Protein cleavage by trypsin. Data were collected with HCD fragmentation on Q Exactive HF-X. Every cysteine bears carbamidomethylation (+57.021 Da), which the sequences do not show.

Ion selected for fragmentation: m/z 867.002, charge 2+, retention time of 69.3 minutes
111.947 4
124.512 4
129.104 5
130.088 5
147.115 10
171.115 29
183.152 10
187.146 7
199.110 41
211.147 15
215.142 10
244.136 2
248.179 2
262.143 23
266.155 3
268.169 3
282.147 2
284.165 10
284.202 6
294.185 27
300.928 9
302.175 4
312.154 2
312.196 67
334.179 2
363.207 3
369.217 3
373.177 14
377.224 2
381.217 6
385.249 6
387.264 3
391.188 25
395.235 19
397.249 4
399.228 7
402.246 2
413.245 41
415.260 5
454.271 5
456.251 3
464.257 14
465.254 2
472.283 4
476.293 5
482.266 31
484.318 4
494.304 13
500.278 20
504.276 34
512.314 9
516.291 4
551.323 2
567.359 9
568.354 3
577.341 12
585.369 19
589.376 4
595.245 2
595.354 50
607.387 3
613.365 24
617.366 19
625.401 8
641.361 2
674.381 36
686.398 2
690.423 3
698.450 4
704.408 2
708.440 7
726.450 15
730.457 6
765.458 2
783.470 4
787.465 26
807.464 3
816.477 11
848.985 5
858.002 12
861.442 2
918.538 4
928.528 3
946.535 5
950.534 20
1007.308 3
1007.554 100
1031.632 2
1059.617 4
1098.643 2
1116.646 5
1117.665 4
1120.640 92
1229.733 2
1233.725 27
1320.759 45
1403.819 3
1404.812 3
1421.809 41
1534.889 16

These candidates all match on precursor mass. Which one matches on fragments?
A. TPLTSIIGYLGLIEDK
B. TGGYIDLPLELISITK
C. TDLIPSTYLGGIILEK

A: TPLTSIIGYLGLIEDK.

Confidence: very high
Annotation:
* 147.115 = y1
* 262.143 = y2
* 391.188 = y3
* 504.276 = y4
* 674.381 = y6
* 787.465 = y7
* 950.534 = y8
* 1007.554 = y9
* 1120.640 = y10
* 1233.725 = y11
* 617.366 = y11 2+
* 1320.759 = y12
* 1421.809 = y13
* 1534.889 = y14
* 816.477 = y15 2+
* 199.110 = b2
* 312.196 = b3
* 413.245 = b4
* 500.278 = b5
* 613.365 = b6
* 726.450 = b7
* 783.470 = b8
* 946.535 = b9
* 1059.617 = b10
* 1116.646 = b11
* 1229.733 = b12
* 129.104 = y1-H2O
* 130.088 = y1-NH3
* 244.136 = y2-H2O
* 373.177 = y3-H2O
* 294.185 = b3-H2O
* 395.235 = b4-H2O
* 482.266 = b5-H2O
* 595.354 = b6-H2O
* 708.440 = b7-H2O
* 765.458 = b8-H2O
* 928.528 = b9-H2O
* 1098.643 = b11-H2O
* 171.115 = a2
* 284.202 = a3
* 385.249 = a4
* 472.283 = a5
* 585.369 = a6
* 698.450 = a7
* 918.538 = a9
* 1031.632 = a10
* 858.002 = prec-H2O 2+
* 183.152 = int PL-CO
* 187.146 = int LT-CO
* 211.147 = int PL
* 215.142 = int LT
* 284.165 = int LTS-H2O
* 302.175 = int LTS
* 334.179 = int IGY
* 399.228 = int PLTS
* 415.260 = int LTSI
* 512.314 = int PLTSI
* 625.401 = int PLTSII